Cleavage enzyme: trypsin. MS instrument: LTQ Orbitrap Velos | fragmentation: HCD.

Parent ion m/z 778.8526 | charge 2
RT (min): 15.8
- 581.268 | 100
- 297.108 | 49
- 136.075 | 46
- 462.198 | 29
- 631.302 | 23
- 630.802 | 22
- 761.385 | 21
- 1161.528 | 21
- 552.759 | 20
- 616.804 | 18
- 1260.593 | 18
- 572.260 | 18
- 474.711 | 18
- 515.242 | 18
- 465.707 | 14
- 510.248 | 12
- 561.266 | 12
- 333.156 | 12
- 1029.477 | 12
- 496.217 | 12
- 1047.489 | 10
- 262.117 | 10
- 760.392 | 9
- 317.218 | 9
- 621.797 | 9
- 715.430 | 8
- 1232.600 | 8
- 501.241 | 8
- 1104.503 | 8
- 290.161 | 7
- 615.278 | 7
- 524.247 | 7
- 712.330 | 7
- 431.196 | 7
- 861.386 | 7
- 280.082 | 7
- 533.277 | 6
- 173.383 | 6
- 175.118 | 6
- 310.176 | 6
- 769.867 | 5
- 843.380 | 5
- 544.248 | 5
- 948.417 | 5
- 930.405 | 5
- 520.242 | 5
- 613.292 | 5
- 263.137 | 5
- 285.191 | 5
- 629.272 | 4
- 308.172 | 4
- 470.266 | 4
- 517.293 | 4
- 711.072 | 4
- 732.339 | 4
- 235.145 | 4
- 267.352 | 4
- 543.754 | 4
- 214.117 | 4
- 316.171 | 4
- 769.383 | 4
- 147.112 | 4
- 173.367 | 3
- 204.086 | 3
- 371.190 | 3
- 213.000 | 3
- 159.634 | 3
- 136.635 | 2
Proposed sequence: GIHGEHTESVGGVYD, probability 0.99
Modified residues: none
Chemical formula: C66H97N19O25
Calculated monoisotopic mass: 1555.6903 Da
Error: +0.2 ppm
Matched intensity: 64%
Backbone bonds with an ion: 9 of 14
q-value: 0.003
Specificity: one end was not made by the enzyme
Peak labels:
m/z 581.268: b12^2
m/z 297.108: y2
m/z 136.075: Imm-Y
m/z 631.302: b13^2 13C
m/z 630.802: b13^2
m/z 1161.528: b12
m/z 552.759: b11^2
m/z 1260.593: b13
m/z 572.260: b12-H2O^2
m/z 474.711: b9^2
m/z 515.242: b10-H2O^2
m/z 465.707: b9-H2O^2
m/z 1029.477: b10-H2O
m/z 1047.489: b10
m/z 621.797: b13-H2O^2
m/z 1232.600: a13
m/z 1104.503: b11
m/z 290.161: b3-H2O
m/z 524.247: b10^2
m/z 712.330: b14^2
m/z 431.196: b8^2
m/z 861.386: b8
m/z 843.380: b8-H2O
m/z 948.417: b9
m/z 930.405: b9-H2O
m/z 263.137: int(VY)
m/z 308.172: b3
m/z 732.339: b7
m/z 235.145: int(VY-CO)
m/z 543.754: b11-H2O^2
m/z 214.117: int(VGG)